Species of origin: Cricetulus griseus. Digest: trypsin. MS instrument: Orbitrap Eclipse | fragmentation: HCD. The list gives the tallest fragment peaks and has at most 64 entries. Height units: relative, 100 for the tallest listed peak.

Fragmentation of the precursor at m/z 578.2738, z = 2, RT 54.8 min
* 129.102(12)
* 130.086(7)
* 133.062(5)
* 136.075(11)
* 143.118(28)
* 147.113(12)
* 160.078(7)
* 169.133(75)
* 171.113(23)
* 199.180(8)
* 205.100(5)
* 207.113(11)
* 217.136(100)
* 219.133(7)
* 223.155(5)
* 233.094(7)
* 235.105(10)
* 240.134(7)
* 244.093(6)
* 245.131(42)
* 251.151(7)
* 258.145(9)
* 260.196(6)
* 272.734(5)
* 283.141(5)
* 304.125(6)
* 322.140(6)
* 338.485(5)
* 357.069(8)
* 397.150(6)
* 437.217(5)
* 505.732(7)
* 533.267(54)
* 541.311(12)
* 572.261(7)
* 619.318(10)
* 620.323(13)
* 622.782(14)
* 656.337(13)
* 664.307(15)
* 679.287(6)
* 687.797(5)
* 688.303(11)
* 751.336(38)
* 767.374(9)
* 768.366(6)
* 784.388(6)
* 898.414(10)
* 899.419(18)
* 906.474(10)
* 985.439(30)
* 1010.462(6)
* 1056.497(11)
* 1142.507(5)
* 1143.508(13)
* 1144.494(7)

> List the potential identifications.
1. VASFSMPSSSR 0.99

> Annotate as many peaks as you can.
143.118 [a2]; 171.113 [b2]; 240.134 [b3-H2O]; 258.145 [b3]; 322.140 [int. SFS]; 533.267 [y5]; 664.307 [y6]; 751.336 [y7]; 898.414 [y8]; 985.439 [y9]
Probable co-eluting peptide: IMIMTDQDQDGSHIK, charge 3, m/z 577.94; its peaks: 147.113 [y1]; 245.131 [b2]; 260.196 [y2]; 541.311 [y5]; 656.337 [y6]; 784.388 [y7]; 899.419 [y8]; 1142.507 [y10]